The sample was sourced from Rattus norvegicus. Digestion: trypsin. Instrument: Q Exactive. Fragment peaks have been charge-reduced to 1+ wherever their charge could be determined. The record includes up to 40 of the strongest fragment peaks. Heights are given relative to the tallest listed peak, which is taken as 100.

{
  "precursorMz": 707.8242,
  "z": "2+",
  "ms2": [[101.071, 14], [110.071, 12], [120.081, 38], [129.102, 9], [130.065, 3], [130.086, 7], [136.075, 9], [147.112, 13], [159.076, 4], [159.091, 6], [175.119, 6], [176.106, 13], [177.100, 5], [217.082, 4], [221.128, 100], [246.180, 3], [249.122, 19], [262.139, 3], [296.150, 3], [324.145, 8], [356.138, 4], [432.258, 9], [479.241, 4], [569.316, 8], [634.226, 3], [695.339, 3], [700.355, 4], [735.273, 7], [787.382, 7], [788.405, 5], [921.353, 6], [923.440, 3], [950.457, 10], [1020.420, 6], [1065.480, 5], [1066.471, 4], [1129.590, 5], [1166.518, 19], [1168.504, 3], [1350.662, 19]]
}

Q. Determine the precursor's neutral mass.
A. It is 1413.634 Da, since (m/z − 1.00728) × 2 gives that value.

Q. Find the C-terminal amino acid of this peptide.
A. Lysine, K.

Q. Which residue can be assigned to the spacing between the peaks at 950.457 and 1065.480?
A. It works out to 115.023, which fits aspartate (D) (residue mass 115.027).

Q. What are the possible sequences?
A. TFTDYAM[+15.9949]HWVK
Estimated confidence: 99%
Alternative assignments: none found

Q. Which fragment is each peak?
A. 110.071 (immonium H), 120.081 (immonium F), 129.102 (y1-H2O+), 130.086 (y1-NH3+), 136.075 (immonium Y), 147.112 (y1+), 159.091 (immonium W), 217.082 (internal TD), 221.128 (a2+), 246.180 (y2+), 249.122 (b2+), 296.150 (internal HW-CO), 324.145 (internal HW), 356.138 (internal AM[+15.9949]H), 432.258 (y3+), 569.316 (y4+), 787.382 (y6+), 950.457 (y7+), 1065.480 (y8+), 1166.518 (y9+)

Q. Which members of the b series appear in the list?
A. b2.

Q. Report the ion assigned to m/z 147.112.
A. The ion y1+ gives the peak at m/z 147.112; it corresponds to the last residue (K), charge 1+.

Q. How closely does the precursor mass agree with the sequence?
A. That is an error of -3.4 ppm, since the calculated m/z is 707.8266.

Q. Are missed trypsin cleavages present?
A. Zero.